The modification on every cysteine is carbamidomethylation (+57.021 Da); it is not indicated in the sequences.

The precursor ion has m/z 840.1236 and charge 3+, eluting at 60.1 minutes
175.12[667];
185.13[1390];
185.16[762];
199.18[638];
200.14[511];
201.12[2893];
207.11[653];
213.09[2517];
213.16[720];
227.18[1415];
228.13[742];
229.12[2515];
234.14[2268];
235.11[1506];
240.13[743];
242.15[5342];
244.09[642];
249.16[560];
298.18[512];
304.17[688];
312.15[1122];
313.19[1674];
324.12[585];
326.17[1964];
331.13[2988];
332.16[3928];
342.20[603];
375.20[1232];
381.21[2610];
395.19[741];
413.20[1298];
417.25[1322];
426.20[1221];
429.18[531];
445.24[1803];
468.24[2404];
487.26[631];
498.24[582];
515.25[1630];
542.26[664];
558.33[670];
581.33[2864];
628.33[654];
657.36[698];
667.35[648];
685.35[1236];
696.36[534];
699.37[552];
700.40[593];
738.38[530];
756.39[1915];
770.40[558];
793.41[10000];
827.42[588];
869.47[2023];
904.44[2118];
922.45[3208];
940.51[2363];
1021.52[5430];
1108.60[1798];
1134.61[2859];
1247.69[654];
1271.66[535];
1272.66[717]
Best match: GIAASDGIAIAPAYLLVEPDLSFSK (secure, 99%)
Modifications: none
Theoretical neutral mass: 2517.3367 Da
Precursor mass error: +4.9 ppm
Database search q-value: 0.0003
Observed mass: 2517.349 Da
Order not fixed by the main ion series: G1-A3, S5-D6, G7-I8, P12-A13, S24-K25
Matched peaks: 234.14 (y2 +SK) | 381.21 (y3 +F) | 468.24 (y4 +S) | 581.33 (y5 +L) | 696.36 (y6 +D) | 793.41 (y7 +P) | 922.45 (y8 +E) | 1021.52 (y9 +V) | 1134.61 (y10 +L) | 1247.69 (y11 +L) | 242.15 (b3 +GIA) | 313.19 (b4 +A) | 515.25 (b6 +SD) | 685.35 (b8 +GI) | 756.39 (b9 +A) | 869.47 (b10 +I) | 940.51 (b11 +A) | 1108.60 (b13 +PA) | 1271.66 (b14 +Y) | 904.44 (y8-H2O) | 667.35 (b8-H2O) | 738.38 (b9-H2O) | 657.36 (a8) | 185.13 (internal-IA) | 185.16 (internal-LV-CO) | 199.18 (internal-LL-CO) | 201.12 (internal-LS) | 207.11 (internal-AY-CO) | 213.09 (internal-PD) | 213.16 (internal-LV) | 227.18 (internal-LL) | 229.12 (internal-VE) | 235.11 (internal-AY) | 240.13 (internal-APA) | 326.17 (internal-VEP) | 332.16 (internal-PAY) | 342.20 (internal-LVE) | 413.20 (internal-PDLS) | 445.24 (internal-PAYL) | 558.33 (internal-PAYLL) | 1272.66 (b14 iso1)

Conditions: Digestion: trypsin. The measurements used Q Exactive as the mass spectrometer and HCD for fragmentation.